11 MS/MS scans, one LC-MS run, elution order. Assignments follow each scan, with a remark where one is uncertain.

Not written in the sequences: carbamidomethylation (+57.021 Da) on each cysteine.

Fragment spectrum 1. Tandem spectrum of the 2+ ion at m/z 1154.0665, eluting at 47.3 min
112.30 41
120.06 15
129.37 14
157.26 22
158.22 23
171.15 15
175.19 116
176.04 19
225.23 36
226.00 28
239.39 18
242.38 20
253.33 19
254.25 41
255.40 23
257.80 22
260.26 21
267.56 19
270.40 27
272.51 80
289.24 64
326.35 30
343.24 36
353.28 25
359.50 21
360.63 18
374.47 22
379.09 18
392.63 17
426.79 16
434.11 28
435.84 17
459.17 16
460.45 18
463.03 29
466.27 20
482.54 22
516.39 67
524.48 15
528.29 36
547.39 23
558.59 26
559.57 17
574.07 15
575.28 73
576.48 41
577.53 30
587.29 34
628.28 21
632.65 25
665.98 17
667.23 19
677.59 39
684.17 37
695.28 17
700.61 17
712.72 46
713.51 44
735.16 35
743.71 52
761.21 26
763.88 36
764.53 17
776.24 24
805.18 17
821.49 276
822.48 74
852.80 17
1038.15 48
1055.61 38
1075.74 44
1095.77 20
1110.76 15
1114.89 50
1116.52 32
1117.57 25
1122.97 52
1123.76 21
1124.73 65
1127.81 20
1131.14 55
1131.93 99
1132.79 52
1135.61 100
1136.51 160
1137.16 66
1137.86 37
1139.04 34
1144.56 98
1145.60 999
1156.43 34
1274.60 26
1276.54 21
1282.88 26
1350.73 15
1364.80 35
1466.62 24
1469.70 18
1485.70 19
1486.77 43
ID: RLTGFHETSN(deam)INDFSAGVANR
Certainty: medium
Other contenders: RLTGFHETSNINDFSAGVANR via the M+1 peak, very low
Deamidation and a 13C precursor both add about 1 Da.
Peaks accounted for (top candidate): 157.26 (y1-H2O) | 158.22 (y1-NH3) | 175.19 (y1) | 270.40 (b2) | 289.24 (y2) | 353.28 (b3-H2O) | 516.39 (y5) | 547.39 (a5) | 575.28 (b5) | 587.29 (y6) | 821.49 (y8) | 822.48 (y8 M+1) | 1144.56 (b10) | 1486.77 (b13)

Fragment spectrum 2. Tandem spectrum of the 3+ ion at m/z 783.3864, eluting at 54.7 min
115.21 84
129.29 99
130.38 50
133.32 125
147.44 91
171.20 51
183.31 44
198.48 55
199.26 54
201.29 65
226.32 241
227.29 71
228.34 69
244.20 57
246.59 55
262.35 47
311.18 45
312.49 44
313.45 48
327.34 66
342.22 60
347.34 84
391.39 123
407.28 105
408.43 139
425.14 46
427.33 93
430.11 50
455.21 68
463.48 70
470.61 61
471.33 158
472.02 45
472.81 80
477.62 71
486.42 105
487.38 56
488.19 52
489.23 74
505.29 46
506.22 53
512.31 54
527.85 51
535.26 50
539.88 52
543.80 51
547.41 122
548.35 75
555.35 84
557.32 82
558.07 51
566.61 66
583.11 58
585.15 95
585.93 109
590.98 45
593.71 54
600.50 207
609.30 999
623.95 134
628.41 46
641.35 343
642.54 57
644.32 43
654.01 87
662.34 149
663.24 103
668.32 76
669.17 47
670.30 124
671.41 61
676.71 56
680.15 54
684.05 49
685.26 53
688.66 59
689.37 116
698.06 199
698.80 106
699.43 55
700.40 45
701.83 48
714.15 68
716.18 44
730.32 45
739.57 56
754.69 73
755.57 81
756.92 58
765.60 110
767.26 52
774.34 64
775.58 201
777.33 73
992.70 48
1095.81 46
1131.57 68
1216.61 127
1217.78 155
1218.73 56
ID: DKGGINLTATCPQSELDAETVK via the M+1 peak
Certainty: fairly high
Peaks accounted for: 129.29 (y1-H2O) | 244.20 (b2) | 347.34 (y3) | 471.33 (b5) | 486.42 (b10²⁺) | 547.41 (y5) | 557.32 (b11-H2O²⁺ or a6) | 585.15 (b6) | 609.30 (y11²⁺) | 644.32 (y6-H2O) | 662.34 (y6) | 739.57 (y13²⁺) | 775.58 (y7) | 1131.57 (b11) | 1216.61 (y11)

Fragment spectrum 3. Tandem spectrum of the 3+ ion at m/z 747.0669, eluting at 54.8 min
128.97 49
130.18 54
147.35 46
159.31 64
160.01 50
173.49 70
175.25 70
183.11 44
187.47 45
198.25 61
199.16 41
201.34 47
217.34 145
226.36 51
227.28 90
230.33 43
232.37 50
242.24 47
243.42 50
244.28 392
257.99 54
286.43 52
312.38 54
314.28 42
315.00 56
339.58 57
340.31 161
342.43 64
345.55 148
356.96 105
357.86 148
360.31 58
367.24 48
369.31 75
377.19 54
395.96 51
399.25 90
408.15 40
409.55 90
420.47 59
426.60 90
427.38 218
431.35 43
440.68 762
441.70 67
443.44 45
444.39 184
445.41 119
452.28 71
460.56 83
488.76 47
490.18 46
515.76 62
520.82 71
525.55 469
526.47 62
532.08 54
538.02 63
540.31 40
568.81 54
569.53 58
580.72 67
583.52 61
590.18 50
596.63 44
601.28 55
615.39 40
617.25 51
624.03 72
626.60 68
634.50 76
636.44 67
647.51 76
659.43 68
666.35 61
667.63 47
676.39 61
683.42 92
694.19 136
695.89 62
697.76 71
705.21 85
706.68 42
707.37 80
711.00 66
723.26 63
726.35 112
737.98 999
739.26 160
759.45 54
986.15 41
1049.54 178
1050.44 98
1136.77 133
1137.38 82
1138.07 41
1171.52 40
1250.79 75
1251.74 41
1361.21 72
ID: RSLPEHPAFQSDTGISALRR via the M+1 peak
Certainty: high
Peaks accounted for: 175.25 (y1) | 227.28 (b2-NH3) | 244.28 (b2) | 340.31 (b3-NH3) | 409.55 (b7²⁺) | 427.38 (y3-NH3) | 444.39 (y3) | 583.52 (b5) | 683.42 (b12²⁺) | 1250.79 (b11) | 1251.74 (b11 M+1)

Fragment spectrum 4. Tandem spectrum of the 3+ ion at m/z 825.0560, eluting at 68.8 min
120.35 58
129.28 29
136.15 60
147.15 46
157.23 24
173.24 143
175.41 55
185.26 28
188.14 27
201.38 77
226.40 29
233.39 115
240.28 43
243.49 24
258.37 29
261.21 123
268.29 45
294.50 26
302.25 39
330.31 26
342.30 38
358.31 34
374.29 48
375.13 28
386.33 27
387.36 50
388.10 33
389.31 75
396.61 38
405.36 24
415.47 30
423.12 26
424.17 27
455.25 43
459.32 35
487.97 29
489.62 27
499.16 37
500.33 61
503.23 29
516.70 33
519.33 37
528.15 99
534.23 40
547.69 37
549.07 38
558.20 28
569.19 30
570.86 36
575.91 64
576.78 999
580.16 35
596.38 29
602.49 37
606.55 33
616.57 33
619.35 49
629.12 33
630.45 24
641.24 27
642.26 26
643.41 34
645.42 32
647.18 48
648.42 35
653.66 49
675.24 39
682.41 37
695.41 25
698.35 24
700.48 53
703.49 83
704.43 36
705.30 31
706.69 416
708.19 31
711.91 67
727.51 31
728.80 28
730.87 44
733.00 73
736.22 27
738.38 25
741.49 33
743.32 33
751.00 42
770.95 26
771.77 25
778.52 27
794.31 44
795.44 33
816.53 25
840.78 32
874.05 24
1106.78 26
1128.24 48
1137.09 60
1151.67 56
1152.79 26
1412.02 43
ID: LFQ(deam)EEFPGIPYPPDAAVECHR
Certainty: low
Other contenders: LFQEEFPGIPYPPDAAVECHR via the M+1 peak, very low
Peaks accounted for (top candidate): 120.35 (imm F) | 136.15 (imm Y) | 233.39 (a2) | 261.21 (b2) | 519.33 (b4) | 528.15 (y9²⁺ or y14³⁺) | 630.45 (b5-H2O) | 700.48 (y5) | 706.69 (y12²⁺) | 1151.67 (y10) | 1152.79 (y10 M+1)

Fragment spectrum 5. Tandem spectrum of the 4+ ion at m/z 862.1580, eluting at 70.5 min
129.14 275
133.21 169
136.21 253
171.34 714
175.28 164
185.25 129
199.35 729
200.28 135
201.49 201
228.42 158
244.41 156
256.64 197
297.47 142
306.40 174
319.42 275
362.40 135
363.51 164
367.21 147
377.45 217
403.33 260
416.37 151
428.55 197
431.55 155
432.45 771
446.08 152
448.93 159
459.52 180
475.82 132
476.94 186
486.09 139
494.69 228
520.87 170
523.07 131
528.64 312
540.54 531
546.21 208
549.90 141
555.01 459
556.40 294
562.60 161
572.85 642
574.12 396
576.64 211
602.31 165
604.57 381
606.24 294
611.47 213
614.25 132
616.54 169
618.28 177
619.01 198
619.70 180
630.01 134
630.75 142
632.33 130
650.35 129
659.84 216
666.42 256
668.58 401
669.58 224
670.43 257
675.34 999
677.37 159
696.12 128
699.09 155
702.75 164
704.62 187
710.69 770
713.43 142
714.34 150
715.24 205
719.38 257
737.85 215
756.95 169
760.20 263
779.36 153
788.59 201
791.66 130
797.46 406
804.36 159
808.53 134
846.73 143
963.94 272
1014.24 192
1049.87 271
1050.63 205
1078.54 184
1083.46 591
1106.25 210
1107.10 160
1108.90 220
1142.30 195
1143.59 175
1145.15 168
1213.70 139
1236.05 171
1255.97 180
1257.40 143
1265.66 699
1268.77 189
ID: VVYGGGAAEISCALAVSQ(deam)EADKCPTLEQYAMR
Certainty: low
Other contenders: VVYGGGAAEISCALAVSQEADKCPTLEQYAMR via the M+1 peak, very low
Peaks accounted for (top candidate): 136.21 (imm Y) | 171.34 (a2) | 175.28 (y1) | 199.35 (b2) | 306.40 (y2) | 362.40 (b3) | 377.45 (y3) | 540.54 (y4) | 555.01 (y9²⁺) | 604.57 (b7) | 668.58 (y5) | 669.58 (y5 M+1) | 710.69 (b15²⁺) | 760.20 (b16²⁺) | 797.46 (y6) | 1014.24 (y17²⁺) | 1049.87 (y18²⁺) | 1083.46 (y30³⁺) | 1106.25 (y19²⁺) | 1108.90 (y9) | 1268.77 (y10)

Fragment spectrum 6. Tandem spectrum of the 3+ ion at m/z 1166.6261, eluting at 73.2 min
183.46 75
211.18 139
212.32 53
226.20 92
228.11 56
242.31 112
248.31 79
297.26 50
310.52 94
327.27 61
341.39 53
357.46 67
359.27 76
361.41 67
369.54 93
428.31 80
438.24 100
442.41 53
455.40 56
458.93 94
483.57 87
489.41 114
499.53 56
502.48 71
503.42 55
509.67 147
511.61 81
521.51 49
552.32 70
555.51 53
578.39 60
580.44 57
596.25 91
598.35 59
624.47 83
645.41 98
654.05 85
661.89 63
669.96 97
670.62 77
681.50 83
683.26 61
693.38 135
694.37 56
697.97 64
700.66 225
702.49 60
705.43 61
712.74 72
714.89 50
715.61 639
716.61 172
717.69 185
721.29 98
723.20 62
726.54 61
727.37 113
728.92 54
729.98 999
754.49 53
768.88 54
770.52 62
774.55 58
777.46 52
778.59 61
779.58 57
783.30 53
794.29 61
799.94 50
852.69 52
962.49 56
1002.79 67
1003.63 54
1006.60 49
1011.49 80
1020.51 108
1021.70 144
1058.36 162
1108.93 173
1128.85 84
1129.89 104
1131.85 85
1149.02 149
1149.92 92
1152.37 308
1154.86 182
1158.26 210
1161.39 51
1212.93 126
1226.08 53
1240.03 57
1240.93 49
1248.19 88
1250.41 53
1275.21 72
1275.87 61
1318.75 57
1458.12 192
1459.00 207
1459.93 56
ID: IKQESNQIGPEGGILSSTTVPLVQASFPEGALTK via the M+1 peak
Certainty: low
Other contenders: IKQESNQIGPEGGILSSTTVPLVQ(deam)ASFPEGALTK, very low
Deamidation and a 13C precursor both add about 1 Da.
Peaks accounted for (top candidate): 242.31 (b2) | 248.31 (y2) | 361.41 (y3) | 489.41 (y5) | 499.53 (b4) | 624.47 (y12²⁺) | 669.96 (b13²⁺) | 700.66 (b6) | 715.61 (y7) | 716.61 (y7 M+1) | 1002.79 (y10-H2O) | 1003.63 (y10-H2O M+1) | 1020.51 (y10 or b20²⁺) | 1108.93 (y22²⁺) | 1149.02 (y11) | 1149.92 (y11 M+1) | 1250.41 (y25²⁺) | 1458.12 (y14) | 1459.00 (y14 M+1)

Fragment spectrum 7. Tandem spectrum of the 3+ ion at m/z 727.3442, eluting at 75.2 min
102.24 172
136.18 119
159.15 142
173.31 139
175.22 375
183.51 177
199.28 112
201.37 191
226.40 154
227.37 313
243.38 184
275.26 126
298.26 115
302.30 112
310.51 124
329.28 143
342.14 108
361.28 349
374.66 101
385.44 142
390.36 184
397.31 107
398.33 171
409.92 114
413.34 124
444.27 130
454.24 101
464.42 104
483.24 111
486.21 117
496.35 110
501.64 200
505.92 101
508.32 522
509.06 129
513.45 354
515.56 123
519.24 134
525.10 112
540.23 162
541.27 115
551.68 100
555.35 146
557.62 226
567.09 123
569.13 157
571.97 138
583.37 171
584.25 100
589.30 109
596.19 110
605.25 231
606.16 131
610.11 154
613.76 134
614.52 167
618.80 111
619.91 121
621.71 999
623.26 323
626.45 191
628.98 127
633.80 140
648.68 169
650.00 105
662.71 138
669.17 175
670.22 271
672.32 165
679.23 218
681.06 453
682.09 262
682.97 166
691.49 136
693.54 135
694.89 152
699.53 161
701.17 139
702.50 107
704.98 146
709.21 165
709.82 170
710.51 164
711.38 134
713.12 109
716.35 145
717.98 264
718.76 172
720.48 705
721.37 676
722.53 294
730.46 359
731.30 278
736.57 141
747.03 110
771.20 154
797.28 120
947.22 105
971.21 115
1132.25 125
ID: HFIDSELECN(deam)DVVLFWR
Certainty: medium
Other contenders: HFIDSELECNDVVLFWR via the M+1 peak, very low
Deamidation and a 13C precursor both add about 1 Da.
Peaks accounted for (top candidate): 159.15 (imm W) | 175.22 (y1) | 361.28 (y2) | 398.33 (b3) | 486.21 (b8²⁺) | 508.32 (y3) | 513.45 (b4) | 681.06 (b11²⁺) | 702.50 (y5-H2O) | 720.48 (y5)

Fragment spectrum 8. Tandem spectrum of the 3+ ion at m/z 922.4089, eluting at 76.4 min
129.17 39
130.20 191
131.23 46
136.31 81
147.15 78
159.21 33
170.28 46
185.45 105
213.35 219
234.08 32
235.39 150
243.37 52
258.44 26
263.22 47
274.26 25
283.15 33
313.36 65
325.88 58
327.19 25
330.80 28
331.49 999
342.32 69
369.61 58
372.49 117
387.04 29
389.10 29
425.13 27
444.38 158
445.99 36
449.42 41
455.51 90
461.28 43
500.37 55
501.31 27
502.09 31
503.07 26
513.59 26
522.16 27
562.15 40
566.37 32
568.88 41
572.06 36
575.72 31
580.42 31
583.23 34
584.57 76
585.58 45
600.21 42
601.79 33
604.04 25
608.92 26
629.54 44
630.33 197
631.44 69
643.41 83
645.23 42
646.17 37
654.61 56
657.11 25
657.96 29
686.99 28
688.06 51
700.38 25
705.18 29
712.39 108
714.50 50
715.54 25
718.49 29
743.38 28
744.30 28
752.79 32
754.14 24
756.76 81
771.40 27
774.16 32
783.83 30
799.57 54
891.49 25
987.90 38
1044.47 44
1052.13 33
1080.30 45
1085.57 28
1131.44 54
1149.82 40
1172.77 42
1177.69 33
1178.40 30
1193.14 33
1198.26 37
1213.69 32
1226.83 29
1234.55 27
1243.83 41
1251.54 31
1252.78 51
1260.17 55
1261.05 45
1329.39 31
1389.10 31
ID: none found

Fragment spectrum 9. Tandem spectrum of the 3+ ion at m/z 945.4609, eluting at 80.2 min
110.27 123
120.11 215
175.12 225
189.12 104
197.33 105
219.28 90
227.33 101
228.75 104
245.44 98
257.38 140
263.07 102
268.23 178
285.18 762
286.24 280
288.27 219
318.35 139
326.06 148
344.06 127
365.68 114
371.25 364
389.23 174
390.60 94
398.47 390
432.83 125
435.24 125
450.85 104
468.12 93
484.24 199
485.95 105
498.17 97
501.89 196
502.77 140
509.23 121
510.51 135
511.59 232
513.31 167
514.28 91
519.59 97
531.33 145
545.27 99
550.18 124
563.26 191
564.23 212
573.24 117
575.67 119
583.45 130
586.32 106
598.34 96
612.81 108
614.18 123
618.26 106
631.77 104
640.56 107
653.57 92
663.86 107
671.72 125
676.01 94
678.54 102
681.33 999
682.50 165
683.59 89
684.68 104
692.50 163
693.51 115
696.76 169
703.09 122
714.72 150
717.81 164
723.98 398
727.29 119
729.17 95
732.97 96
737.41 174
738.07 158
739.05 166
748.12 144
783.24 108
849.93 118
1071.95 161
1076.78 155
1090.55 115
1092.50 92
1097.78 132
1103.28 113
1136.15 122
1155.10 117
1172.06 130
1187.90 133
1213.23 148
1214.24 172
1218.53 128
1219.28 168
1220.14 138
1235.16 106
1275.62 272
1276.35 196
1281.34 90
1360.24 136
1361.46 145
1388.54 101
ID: FHLDLTHPVEDGIFDSGNFEQFLR via the M+1 peak
Certainty: fairly high
Peaks accounted for: 120.11 (imm F) | 175.12 (y1) | 257.38 (b4²⁺) | 285.18 (b2) | 288.27 (y2) | 432.83 (b7²⁺) | 435.24 (y3) | 513.31 (b4) | 563.26 (y4) | 681.33 (b12²⁺) | 692.50 (y5) | 738.07 (b13²⁺) | 1136.15 (b20²⁺) | 1218.53 (y21²⁺) | 1275.62 (y22²⁺)

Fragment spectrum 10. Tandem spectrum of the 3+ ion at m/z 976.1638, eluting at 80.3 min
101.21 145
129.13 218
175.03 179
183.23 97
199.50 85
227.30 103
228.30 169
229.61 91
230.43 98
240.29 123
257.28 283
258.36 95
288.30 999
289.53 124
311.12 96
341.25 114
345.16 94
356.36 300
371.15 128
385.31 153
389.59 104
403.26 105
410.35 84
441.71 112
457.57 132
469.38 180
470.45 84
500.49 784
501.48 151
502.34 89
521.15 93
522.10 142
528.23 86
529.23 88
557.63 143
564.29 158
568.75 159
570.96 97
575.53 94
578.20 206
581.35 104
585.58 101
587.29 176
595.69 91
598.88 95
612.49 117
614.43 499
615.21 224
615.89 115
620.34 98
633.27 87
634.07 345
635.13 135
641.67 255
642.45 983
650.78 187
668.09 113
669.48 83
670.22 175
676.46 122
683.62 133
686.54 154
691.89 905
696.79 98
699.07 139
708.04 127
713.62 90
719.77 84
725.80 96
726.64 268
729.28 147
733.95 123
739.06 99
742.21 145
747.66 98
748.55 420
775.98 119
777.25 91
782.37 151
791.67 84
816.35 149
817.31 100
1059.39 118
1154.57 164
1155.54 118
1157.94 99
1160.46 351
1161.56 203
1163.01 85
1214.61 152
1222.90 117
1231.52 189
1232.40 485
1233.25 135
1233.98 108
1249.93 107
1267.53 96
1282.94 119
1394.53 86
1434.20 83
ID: KPTETQ(deam)ELVQQVLSLATQDSDNPDLR
Certainty: low
Other contenders: KPTETQELVQQVLSLATQDSDNPDLR via the M+1 peak, very low; KPTETQELVQ(deam)QVLSLATQDSDNPDLR, very low; KPTETQELVQQ(deam)VLSLATQDSDNPDLR, very low
Peaks accounted for (top candidate): 101.21 (a1) | 175.03 (y1) | 288.30 (y2) | 403.26 (y3) | 500.49 (y4) | 501.48 (y4 M+1) | 614.43 (y5) | 642.45 (b11²⁺) | 686.54 (b6) | 691.89 (b12²⁺) | 729.28 (y6) | 748.55 (b13²⁺) | 816.35 (y7) | 817.31 (y7 M+1) | 1059.39 (y9) | 1160.46 (y10) | 1161.56 (y10 M+1) | 1231.52 (y11)

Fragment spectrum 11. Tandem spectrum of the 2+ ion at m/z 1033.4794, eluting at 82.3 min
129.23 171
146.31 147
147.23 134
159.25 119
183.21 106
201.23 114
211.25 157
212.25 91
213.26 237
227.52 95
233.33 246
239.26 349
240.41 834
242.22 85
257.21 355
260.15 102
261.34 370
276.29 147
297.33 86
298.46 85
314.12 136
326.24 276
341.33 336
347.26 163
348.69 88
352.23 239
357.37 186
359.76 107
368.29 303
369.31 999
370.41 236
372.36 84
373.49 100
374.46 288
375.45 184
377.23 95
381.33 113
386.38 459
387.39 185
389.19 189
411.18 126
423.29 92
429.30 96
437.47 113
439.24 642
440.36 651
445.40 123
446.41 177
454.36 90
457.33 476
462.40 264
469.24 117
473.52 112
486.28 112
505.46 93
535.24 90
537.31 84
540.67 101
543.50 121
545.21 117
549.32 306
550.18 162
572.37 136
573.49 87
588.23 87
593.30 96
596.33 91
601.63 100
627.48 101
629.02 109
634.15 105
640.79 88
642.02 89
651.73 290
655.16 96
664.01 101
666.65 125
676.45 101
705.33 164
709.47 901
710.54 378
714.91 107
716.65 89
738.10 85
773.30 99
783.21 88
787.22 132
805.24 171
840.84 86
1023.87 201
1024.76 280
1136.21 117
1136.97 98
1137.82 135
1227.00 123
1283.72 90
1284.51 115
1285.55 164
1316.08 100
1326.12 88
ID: QQEAPDLFQ(deam)WLCSDSLK
Certainty: fairly high
Peaks accounted for: 129.23 (y1-H2O) | 147.23 (y1) | 159.25 (imm W) | 239.26 (b2-H2O) | 257.21 (b2) | 347.26 (y3) | 368.29 (b3-H2O) | 369.31 (b3-NH3) | 370.41 (b3-NH3 M+1) | 386.38 (b3) | 429.30 (a4) | 439.24 (b4-H2O) | 440.36 (b4-NH3) | 457.33 (b4) | 462.40 (y4) | 537.31 (b5-NH3) | 549.32 (y5) | 709.47 (y6) | 710.54 (y6 M+1) | 1024.76 (precursor-H2O²⁺)

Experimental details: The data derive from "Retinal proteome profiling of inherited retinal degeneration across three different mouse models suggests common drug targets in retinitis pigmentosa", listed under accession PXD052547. The sample was sourced from Mus musculus. The peptides result from digestion with trypsin. Which instrument and fragmentation? Orbitrap Fusion Lumos and HCD. Low-resolution MS/MS; allow 0.5 m/z on fragment masses.